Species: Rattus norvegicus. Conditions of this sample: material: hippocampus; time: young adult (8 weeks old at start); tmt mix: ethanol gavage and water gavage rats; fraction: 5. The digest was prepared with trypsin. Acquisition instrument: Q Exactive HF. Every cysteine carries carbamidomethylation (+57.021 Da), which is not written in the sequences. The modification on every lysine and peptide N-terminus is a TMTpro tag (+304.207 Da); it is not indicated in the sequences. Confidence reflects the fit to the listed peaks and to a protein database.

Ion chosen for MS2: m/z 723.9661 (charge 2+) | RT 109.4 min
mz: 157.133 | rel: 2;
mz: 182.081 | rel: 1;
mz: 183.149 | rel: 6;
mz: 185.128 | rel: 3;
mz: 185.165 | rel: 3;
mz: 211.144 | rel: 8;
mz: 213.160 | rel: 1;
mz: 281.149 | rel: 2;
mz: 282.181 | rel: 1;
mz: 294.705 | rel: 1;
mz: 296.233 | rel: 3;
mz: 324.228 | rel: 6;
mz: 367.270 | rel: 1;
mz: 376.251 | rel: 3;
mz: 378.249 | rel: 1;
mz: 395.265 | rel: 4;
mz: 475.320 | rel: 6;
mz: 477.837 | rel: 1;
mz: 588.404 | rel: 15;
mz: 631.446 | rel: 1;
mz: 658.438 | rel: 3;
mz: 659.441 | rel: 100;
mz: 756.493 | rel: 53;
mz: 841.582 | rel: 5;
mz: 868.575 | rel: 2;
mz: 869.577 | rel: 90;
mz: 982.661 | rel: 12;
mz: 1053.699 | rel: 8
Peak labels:
y1 +Y 182.081
y2 +V 281.149
b1 +A 376.251
b2 +V 475.320
b3 +L 588.404
b4 +A 659.441
b5 +P 756.493
b6 +L 869.577
b7 +I 982.661
b8 +A 1053.699
a4 631.446
a6 841.582
LA-CO internal 157.133
PL-CO internal 183.149
LA internal 185.128
VL-CO internal 185.165
PL internal 211.144
VL internal 213.160
LAP internal 282.181
PLI internal 324.228
LAPL internal 395.265
Proposed peptide: AVLAPLIALVY
Confidence: 99%
Theoretical neutral mass: 1445.9182 Da; Mass error: -0.4 ppm; Protein match: Thioredoxin-related transmembrane protein 2 (Tmx2, Q5XIK2); Protein positions: 2-12; Protein's organism: Rattus norvegicus; Neutral mass: 1445.918 Da; Order not fixed by the main ion series: none